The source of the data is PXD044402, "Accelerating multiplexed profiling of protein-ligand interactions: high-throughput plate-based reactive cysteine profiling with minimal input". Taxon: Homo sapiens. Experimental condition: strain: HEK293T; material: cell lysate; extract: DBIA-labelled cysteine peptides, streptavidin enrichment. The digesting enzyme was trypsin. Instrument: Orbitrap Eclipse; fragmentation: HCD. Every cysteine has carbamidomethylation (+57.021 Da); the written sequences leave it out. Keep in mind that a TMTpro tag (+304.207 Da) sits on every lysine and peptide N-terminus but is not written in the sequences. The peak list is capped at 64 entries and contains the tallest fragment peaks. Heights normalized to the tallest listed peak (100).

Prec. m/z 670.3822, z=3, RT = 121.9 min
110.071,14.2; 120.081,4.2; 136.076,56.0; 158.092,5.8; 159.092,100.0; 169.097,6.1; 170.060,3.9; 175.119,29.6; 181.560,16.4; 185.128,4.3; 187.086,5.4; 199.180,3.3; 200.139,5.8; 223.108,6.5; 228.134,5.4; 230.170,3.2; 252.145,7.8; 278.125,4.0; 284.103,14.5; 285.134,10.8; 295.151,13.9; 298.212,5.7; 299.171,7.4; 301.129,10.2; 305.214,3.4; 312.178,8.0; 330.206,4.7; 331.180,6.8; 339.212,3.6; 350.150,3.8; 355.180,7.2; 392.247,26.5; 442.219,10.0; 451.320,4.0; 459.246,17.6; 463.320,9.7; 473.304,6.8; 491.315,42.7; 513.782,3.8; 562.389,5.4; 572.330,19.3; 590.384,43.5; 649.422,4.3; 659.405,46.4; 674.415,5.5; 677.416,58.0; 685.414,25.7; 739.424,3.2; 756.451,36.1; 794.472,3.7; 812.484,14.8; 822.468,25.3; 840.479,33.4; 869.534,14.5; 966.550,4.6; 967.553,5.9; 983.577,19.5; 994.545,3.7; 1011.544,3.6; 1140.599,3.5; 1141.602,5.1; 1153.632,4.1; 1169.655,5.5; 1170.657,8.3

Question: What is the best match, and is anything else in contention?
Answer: {"SVVSYWNLALIFHR": 0.99}

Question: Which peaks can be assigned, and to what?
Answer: imm(H) = 110.071, imm(F) = 120.081, imm(Y) = 136.076, y1-NH3 = 158.092, imm(W) = 159.092, y1 = 175.119, int LA = 185.128, int NL-CO = 200.139, int NL = 228.134, int FH = 285.134, y2-NH3 = 295.151, int LAL = 298.212, int NLA = 299.171, int WN = 301.129, cleaved tag = 305.214, y2 = 312.178, int YW = 350.150, b1 = 392.247, y3-NH3 = 442.219, y3 = 459.246, a2 = 463.320, b2-H2O = 473.304, b2 = 491.315, a3 = 562.389, y4 = 572.330, b3 = 590.384, a4 = 649.422, b4-H2O = 659.405, b4 = 677.416, y5 = 685.414, y6-NH3 = 739.424, y6 = 756.451, a5 = 812.484, b5-H2O = 822.468, b5 = 840.479, y7 = 869.534, y8-NH3 = 966.550, y8 = 983.577, b7 = 1140.599, y9 = 1169.655

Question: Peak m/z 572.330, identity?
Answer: The ion observed at m/z 572.330 is y4. It represents the last 4 residues (IFHR), charge 1+.

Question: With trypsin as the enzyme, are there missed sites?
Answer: Missed cleavages: none.

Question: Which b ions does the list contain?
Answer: b1, b2, b3, b4, b5 and b7.